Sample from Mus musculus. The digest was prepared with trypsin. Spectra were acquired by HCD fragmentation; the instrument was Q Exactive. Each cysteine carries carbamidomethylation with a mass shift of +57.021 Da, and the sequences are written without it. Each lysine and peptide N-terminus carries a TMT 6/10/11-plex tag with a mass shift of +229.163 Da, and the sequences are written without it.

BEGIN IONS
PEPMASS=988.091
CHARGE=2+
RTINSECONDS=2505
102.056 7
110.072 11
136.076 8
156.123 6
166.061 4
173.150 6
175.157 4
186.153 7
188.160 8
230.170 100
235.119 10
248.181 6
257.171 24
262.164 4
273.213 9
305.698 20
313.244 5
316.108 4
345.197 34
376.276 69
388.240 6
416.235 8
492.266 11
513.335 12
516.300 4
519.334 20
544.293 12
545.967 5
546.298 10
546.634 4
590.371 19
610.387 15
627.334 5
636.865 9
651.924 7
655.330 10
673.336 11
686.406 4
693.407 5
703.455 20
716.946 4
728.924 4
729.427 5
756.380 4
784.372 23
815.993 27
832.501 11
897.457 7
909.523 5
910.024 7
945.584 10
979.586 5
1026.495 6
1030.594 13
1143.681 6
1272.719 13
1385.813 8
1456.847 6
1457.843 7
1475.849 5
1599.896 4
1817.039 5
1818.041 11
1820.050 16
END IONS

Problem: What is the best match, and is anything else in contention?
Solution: DAQEKLELAE(me)K, probability 90%

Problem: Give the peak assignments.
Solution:
230.170: intact tag
376.276: y1
345.197: b1
815.993: y10++
519.334: y2
703.455: y4
590.371: y3
1030.594: b5
1272.719: b7
544.293: b3
673.336: b4
832.501: y5
945.584: y6
655.330: b4-H2O
636.865: b7++
416.235: b2
1385.813: b8
651.924: y7++
1457.843: b9 M+1
102.056: imm(E)
388.240: a2
1143.681: b6
1456.847: b9
693.407: b8++
729.427: b9++ M+1
516.300: a3
686.406: internal AQEK
728.924: b9++
1599.896: b10